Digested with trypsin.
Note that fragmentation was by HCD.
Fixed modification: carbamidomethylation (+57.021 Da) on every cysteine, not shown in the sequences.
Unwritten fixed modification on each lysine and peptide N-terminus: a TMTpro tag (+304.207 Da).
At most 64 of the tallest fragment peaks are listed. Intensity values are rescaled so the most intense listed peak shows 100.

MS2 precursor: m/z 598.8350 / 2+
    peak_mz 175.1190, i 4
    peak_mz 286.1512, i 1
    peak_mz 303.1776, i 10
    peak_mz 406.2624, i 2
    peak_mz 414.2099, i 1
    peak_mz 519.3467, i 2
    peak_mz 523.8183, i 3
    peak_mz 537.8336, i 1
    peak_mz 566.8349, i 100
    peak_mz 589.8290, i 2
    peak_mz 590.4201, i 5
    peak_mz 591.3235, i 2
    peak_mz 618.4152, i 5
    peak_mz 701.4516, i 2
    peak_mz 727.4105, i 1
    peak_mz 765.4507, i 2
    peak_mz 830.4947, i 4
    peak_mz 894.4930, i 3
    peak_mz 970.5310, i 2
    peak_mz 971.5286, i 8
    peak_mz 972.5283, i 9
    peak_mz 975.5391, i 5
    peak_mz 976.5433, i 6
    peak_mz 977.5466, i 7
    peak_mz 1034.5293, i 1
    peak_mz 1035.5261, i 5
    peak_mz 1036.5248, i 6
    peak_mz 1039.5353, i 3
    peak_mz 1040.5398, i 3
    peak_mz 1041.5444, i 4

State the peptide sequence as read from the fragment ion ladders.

In neutral form, the 2+ precursor at m/z 598.8350 has a mass of 1195.655 Da.

Series: b; read from: N-terminus; start: a proton (1.007):
b1 406.2624: +405.2551 = T with the terminal +304.21
b2 519.3467: +113.0843 = L/I
b3 618.4152: +99.0685 = V
b4 765.4507: +147.0355 = M(+15.99)
b5 894.4930: +129.0423 = E
From the last b ion to the whole peptide (MH+ - H2O): 284.16 = a gap that fits Q + R (order open)

Combined: TLVM(ox)E<gap 284.16>. These steps give only the mass of each gap. Leu and Ile weigh the same, so both are written L.

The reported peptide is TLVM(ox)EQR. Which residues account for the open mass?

The gap of 284.16 is QR, calculated 284.160.
The peptide's calculated mass is 1195.656 Da.

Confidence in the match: almost certain
Annotation: {"175.12": "y1", "303.18": "y2", "406.26": "b1", "519.35": "b2", "618.42": "b3", "765.45": "b4", "894.49": "b5", "286.15": "y2-NH3", "414.21": "y3-H2O", "727.41": "y6-CH4SO", "701.45": "b4-CH4SO", "830.49": "b5-CH4SO", "590.42": "a3", "566.83": "parent-CH4SO++", "589.83": "parent-H2O++"}